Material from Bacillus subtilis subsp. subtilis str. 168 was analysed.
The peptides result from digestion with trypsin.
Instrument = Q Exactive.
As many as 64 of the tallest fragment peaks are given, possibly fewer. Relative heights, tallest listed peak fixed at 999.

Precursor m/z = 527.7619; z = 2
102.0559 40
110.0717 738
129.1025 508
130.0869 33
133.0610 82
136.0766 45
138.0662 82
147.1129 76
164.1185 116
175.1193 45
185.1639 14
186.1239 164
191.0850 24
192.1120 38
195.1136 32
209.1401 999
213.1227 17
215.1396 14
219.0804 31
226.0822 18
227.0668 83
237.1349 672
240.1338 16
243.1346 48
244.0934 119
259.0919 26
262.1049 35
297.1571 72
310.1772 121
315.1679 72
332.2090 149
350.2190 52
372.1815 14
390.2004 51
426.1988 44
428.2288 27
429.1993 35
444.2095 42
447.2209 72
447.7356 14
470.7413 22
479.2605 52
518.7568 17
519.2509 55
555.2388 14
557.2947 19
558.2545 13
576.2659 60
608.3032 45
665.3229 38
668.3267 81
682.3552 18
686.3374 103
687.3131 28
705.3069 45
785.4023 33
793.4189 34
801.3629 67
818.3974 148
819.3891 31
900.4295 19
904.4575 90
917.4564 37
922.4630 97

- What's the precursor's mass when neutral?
  Multiplying (m/z − 1.00728) by 2 gives a neutral mass of 1053.509 Da.

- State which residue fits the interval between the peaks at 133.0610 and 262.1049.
  They sit 129.0439 apart, and that matches glutamate (E) (residue mass 129.0426).

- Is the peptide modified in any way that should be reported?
  The answer is no.

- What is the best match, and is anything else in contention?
  HVLEEGKEN
Posterior probability: 0.99

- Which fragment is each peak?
  - 133.0610: y1
- 262.1049: y2
- 390.2004: y3
- 447.2209: y4
- 576.2659: y5
- 705.3069: y6
- 818.3974: y7
- 917.4564: y8
- 237.1349: b2
- 350.2190: b3
- 479.2605: b4
- 240.1338: b4++
- 608.3032: b5
- 665.3229: b6
- 793.4189: b7
- 922.4630: b8
- 244.0934: y2-H2O
- 372.1815: y3-H2O
- 558.2545: y5-H2O
- 801.3629: y7-NH3
- 900.4295: y8-NH3
- 332.2090: b3-H2O
- 904.4575: b8-H2O
- 209.1401: a2
- 518.7568: precursor-H2O++
- 519.2509: precursor-NH3++
- 186.1239: int. GK
- 215.1396: int. LE-CO
- 243.1346: int. LE
- 259.0919: int. EE
- 297.1571: int. EGK-H2O
- 315.1679: int. EGK
- 429.1993: int. LEEG
- 444.2095: int. EEGK
- 102.0559: imm. E
- 110.0717: imm. H

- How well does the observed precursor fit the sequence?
  Calculated m/z 527.7618 implies an error of +0.2 ppm.

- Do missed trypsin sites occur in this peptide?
  The enzyme failed to cut after K7, giving a count of 1.